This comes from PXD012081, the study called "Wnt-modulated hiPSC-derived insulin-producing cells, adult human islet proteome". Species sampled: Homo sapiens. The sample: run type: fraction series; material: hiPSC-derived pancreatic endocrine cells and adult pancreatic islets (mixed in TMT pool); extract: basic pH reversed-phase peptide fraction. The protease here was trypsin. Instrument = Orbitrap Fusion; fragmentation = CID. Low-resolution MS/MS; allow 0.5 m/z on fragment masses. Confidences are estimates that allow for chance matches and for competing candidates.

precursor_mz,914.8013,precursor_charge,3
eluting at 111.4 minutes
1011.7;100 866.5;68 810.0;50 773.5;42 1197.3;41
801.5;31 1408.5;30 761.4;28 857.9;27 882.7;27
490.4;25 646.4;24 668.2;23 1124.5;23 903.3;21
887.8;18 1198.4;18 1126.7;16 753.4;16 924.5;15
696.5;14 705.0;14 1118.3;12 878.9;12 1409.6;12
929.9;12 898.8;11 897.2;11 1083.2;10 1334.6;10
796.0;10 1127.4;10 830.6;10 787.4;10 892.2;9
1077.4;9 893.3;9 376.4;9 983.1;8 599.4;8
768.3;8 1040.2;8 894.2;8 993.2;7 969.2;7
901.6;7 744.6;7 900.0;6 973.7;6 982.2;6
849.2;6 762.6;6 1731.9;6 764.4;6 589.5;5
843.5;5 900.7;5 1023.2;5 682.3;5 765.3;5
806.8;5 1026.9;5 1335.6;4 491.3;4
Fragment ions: y1 at 376.4, y2 at 490.4, y2 13C at 491.3, y3 at 589.5, b8++ at 599.4, y4 at 646.4, y10++ at 668.2, b10++ at 705.0, b11++ at 753.4, y5 at 761.4, y12-H2O++ at 764.4, b4 at 768.3, y12++ at 773.5, b12++ at 810.0, y13++ at 830.6, b13++ at 866.5, y14++ at 887.8, y6 at 924.5, y7 at 1011.7, b16-H2O++ at 1040.2, b17++ at 1077.4, b18-H2O++ at 1118.3, y8 at 1124.5, b18++ at 1127.4, b8 at 1197.3, b8 13C at 1198.4, y10 at 1334.6, y10 13C at 1335.6, b10 at 1408.5, b10 13C at 1409.6, b13 at 1731.9
Sequence: (tmt)-M(ox)YDLNSNNPNPIISYDGVNK(tmt)
Assignment confidence: 99%
Mods: a TMT 6/10/11-plex tag on the N-terminus, oxidation on M1 and a TMT 6/10/11-plex tag on K20 | Mass error: +3.1 ppm | Cleavages seen: 14 of 19 | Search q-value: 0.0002 | Protein match: Target of rapamycin complex subunit LST8 (MLST8, Q9BVC4) | Position in protein: 67-86 | Protein's organism: Homo sapiens | Observed mass: 2741.382 Da | Order taken from the database: M1-L4, N5-S6, P9-N10